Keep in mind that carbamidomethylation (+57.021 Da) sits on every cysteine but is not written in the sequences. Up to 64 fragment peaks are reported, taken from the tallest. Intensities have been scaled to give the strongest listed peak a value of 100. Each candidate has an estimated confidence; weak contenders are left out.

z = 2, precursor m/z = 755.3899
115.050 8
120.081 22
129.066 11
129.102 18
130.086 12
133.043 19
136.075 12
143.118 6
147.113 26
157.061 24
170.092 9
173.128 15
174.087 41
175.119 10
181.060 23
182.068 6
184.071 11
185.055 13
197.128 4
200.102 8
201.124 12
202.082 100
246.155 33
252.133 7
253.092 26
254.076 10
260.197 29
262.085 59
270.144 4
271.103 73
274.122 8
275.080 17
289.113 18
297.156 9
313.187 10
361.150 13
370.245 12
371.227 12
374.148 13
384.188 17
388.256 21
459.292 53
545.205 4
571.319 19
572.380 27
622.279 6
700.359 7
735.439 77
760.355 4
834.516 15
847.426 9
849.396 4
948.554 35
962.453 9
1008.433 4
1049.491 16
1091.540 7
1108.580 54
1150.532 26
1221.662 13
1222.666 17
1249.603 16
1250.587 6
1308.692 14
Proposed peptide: NSSLCNVYLAQLK, high, 99%
Modified residues: only the fixed ones
Chemical formula: C65H108N18O21S
Theoretical neutral mass: 1508.7657 Da
Error: -0.3 ppm
Matched intensity: 67%
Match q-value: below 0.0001
Residues the ladder does not order: N1-S2
Fragment annotation:
| m/z | ion |
|---|---|
| 147.113 | y1 |
| 260.197 | y2 |
| 388.256 | y3 |
| 459.292 | y4 |
| 572.380 | y5 |
| 735.439 | y6 |
| 834.516 | y7 |
| 948.554 | y8 |
| 1108.580 | y9 |
| 1221.662 | y10 |
| 1308.692 | y11 |
| 202.082 | b2 |
| 289.113 | b3 |
| 1250.587 | b11 |
| 129.102 | y1-H2O |
| 130.086 | y1-NH3 |
| 370.245 | y3-H2O |
| 371.227 | y3-NH3 |
| 184.071 | b2-H2O |
| 185.055 | b2-NH3 |
| 271.103 | b3-H2O |
| 384.188 | b4-H2O |
| 545.205 | b5-NH3 |
| 174.087 | a2 |
| 173.128 | int. SL-CO |
| 200.102 | int. AQ |
| 201.124 | int. SL |
| 274.122 | int. LC |
| 275.080 | int. CN |
| 313.187 | int. LAQ |
| 374.148 | int. CNV |
| 133.043 | Imm-C(cam) |
| 136.075 | Imm-Y |
| 1222.666 | y10 isotope |
Likely co-fragmented peptide: NM(+15.99)VTSDFEPLDAR, 2+, precursor 755.85. Ions: y1 175.119, y2 246.155, b2 262.085, y5 571.319, y6 700.359, y7 847.426, y8 962.453, y9 1049.491, y10 1150.532, y11 1249.603

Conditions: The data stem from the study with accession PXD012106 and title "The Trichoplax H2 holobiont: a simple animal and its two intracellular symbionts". The sample was taken from Trichoplax sp. H2. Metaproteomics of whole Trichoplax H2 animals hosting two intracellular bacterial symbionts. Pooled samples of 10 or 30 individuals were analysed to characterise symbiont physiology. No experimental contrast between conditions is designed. Conditions of this sample: material: whole animals. The protease used was trypsin. Acquired on Q Exactive with HCD.